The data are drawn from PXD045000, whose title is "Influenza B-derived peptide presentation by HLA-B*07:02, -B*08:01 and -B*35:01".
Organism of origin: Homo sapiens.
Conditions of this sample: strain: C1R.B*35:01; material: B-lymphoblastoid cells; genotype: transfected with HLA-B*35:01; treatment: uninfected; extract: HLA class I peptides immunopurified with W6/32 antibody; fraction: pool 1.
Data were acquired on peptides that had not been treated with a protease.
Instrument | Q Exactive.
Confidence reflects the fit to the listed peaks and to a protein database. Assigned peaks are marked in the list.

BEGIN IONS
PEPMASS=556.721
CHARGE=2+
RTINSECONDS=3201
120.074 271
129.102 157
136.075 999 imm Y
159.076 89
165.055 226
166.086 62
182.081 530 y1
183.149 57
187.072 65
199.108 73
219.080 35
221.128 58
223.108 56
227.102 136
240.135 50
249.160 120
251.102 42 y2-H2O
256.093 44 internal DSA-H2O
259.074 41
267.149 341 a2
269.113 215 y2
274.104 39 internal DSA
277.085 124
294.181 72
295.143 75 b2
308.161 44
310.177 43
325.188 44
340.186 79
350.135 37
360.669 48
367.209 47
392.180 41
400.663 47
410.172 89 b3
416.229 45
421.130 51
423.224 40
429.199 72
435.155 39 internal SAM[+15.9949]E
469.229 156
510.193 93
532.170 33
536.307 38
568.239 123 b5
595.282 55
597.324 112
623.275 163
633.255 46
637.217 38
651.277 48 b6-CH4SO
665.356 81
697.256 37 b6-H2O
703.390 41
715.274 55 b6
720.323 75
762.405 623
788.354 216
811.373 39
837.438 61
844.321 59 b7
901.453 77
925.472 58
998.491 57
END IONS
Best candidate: FFDSAM[+15.9949]ESY
Probability: 99%
Modifications: oxidation on M6; Molecular formula: C50H65N9O18S; Share of listed intensity explained: 38%; Backbone bonds with an ion: 6 of 8; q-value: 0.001; Organism: Homo sapiens; Order not shown by the fragments: S4-A5
Likely co-fragmented peptide: DAYPEIEKF, 2+, precursor 556.27. Ions: y1 (166.086), b2 (187.072), y2 (294.181), b3 (350.135), y3 (423.224), y4 (536.307), y6 (762.405), y7 (925.472)